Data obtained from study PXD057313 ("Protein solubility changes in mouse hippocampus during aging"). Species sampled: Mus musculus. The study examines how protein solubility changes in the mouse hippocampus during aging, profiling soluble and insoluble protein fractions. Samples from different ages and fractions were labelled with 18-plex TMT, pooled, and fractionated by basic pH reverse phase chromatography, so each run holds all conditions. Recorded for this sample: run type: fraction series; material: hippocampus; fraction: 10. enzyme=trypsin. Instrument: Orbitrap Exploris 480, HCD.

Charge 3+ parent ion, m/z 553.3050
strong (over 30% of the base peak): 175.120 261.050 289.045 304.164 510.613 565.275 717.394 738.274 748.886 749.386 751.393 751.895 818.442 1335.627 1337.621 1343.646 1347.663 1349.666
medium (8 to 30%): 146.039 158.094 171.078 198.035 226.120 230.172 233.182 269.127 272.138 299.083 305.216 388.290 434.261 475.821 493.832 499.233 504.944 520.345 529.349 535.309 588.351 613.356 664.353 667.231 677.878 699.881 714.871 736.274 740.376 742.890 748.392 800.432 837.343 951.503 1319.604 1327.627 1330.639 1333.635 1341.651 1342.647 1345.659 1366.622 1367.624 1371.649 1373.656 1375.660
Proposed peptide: (tmtpro)-ETEEK(tmtpro)EER
Probability: 0.90
Modifications: a TMTpro tag on the N-terminus and a TMTpro tag on K5
Elemental formula: C57[13C]14H118N14[15N]4O26
Precursor error: +7.0 ppm
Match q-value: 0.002
Neutral mass: 1656.893 Da
Labelled peaks: 158.094 [y1-NH3], 175.120 [y1], 304.164 [y2], 305.216 [intact tag], 434.261 [b1], 535.309 [b2], 613.356 [b5^2], 664.353 [b3], 677.878 [b6^2]